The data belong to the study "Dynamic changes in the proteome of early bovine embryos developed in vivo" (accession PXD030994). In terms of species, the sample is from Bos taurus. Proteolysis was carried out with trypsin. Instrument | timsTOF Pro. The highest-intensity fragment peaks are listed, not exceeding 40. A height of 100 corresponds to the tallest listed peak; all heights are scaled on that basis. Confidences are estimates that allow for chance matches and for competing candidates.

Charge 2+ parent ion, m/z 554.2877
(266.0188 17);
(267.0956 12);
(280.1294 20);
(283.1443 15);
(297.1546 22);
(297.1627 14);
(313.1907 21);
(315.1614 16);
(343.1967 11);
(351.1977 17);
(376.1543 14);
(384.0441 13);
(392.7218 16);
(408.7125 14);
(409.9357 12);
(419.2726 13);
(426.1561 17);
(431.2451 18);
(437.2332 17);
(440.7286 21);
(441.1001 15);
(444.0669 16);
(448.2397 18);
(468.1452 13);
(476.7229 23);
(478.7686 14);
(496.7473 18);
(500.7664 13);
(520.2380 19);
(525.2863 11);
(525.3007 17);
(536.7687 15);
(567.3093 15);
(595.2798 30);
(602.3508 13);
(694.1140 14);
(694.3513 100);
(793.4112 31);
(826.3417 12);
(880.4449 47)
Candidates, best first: {"LNSVVGEYAR": 0.90}
Mods: none
Elemental formula: C48H78N14O16
Precursor error: -10.1 ppm
Intensity explained: 38%
Protein's organism: Bos taurus
Neutral mass: 1106.561 Da
Order not shown by the fragments: L1-N2, G6-R10
Peaks accounted for:
694.3513 y6
880.4449 y8
793.4112 y7
595.2798 y5
297.1546 b3-H2O
440.7286 y8++
520.2380 y4-H2O
315.1614 b3
343.1967 internal SVVG